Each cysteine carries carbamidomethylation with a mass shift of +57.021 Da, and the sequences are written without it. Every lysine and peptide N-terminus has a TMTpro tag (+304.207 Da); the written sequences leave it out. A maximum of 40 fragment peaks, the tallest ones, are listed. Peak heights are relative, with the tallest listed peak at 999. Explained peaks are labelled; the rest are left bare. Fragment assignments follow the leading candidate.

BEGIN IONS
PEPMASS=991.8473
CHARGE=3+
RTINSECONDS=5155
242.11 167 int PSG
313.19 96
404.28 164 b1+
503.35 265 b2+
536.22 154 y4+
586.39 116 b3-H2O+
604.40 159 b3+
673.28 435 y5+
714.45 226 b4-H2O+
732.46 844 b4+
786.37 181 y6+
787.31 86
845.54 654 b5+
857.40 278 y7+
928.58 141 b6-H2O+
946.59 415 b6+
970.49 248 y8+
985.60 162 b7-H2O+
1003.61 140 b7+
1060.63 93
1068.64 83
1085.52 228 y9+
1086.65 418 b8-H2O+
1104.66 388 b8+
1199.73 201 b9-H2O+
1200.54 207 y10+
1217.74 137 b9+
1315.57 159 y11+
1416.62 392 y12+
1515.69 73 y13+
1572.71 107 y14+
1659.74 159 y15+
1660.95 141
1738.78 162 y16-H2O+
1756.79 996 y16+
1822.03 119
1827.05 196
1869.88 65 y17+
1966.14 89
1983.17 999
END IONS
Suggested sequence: VVTQLTGTLPSGVTDDDIAIHCNSR - 0.99
Chemical formula: C119[13C]7H210N34[15N]2O44S | Calculated monoisotopic mass: 2972.5198 Da | Mass error: +0.1 ppm | Explained intensity: 82% | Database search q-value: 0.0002 | Precursor neutral mass: 2972.520 Da

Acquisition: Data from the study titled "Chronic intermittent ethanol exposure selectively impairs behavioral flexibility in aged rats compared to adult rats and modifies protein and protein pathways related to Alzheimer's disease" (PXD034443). This sample is of Rattus norvegicus origin. Recorded for this sample: material: hippocampus; time: young adult (8 weeks old at start); tmt mix: ethanol gavage and water gavage rats; fraction: 2. Proteins were cut into peptides with trypsin. MS instrument: Q Exactive HF.